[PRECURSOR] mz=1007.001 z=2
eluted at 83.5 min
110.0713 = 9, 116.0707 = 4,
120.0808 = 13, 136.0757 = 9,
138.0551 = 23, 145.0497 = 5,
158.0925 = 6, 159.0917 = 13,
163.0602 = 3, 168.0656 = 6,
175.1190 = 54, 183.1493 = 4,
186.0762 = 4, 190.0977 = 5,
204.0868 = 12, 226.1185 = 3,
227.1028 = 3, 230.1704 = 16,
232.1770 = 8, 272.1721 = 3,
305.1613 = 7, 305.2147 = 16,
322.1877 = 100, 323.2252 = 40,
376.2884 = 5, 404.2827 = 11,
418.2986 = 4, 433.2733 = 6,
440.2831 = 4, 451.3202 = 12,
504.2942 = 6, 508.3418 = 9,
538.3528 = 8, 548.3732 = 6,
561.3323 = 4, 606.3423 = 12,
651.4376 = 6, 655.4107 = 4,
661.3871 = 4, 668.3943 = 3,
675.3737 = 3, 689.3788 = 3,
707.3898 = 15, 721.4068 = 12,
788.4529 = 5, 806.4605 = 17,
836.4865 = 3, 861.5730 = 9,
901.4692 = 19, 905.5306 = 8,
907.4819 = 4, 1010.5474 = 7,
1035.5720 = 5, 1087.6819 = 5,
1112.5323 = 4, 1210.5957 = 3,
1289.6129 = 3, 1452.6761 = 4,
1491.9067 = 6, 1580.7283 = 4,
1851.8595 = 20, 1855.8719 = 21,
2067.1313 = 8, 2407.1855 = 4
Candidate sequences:
  [TMTpro]-QQYC[Carbamidomethyl]LDTWGVWPR (0.99)
PTMs: a TMTpro tag on the N-terminus and carbamidomethylation on C4 | Calculated mass: 2011.9899 Da | Share of listed intensity explained: 22% | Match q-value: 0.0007
What each peak is:
136.08  Imm-Y
158.09  y1-NH3
159.09  Imm-W
175.12  y1
272.17  y2
305.21  tag ion
433.27  b1
561.33  b2
901.47  y7
1112.53  b6
1289.61  y10
1452.68  y11
1580.73  y12

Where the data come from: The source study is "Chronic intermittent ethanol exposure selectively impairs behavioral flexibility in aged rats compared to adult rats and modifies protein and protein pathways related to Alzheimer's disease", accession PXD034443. Organism: Rattus norvegicus. Proteins were subjected to digestion with trypsin. The mass spectrometer used for acquisition was Q Exactive HF.